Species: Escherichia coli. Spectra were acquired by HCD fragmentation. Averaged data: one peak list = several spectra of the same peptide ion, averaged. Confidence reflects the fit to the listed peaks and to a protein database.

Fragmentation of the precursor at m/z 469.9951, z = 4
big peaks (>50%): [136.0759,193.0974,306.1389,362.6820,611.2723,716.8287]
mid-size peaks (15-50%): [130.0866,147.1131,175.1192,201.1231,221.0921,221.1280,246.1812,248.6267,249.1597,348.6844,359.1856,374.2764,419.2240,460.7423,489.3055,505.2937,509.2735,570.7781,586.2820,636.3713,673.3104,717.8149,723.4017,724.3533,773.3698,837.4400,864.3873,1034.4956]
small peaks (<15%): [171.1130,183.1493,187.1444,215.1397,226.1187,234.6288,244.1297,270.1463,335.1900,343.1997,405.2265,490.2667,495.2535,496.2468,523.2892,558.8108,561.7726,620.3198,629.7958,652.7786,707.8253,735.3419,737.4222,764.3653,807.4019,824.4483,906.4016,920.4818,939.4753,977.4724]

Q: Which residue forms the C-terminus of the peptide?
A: The residue is lysine (K).

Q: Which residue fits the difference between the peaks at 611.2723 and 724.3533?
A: Observed 113.0810, residue mass 113.0841, matched to leucine or isoleucine (L/I).

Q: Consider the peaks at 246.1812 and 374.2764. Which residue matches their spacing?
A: Gap 128.0952: lysine (K), residue mass 128.0950.

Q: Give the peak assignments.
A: 147.1131: y1+ +K, 246.1812: y2+ +V, 374.2764: y3+ +K, 489.3055: y4+ +D, 636.3713: y5+ +F, 737.4222: y6+ +T, 939.4753: y8+ +SD, 359.1856: b3+ +RAM, 496.2468: b4+ +H, 248.6267: b4++, 611.2723: b5+ +D, 306.1389: b5++, 724.3533: b6+ +I, 362.6820: b6++, 837.4400: b7+ +I, 419.2240: b7++, 570.7781: b10++ +TSD, 130.0866: y1-NH3+, 920.4818: b8-H2O+, 460.7423: b8-H2O++, 561.7726: b10-H2O++, 187.1444: IT-CO internal, 215.1397: IT internal, 244.1297: DK internal, 343.1997: DKV internal, 490.2667: FDKV internal

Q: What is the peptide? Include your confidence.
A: RAMHDIITSDTFDKVK (0.99)

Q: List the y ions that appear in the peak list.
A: y1, y2, y3, y4, y5, y6 and y8.

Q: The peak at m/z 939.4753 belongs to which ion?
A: m/z 939.4753 is assigned as y8+, that is, the last 8 residues (SDTFDKVK), charge 1+.

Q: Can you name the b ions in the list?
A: b3, b4, b5, b6, b7 and b10.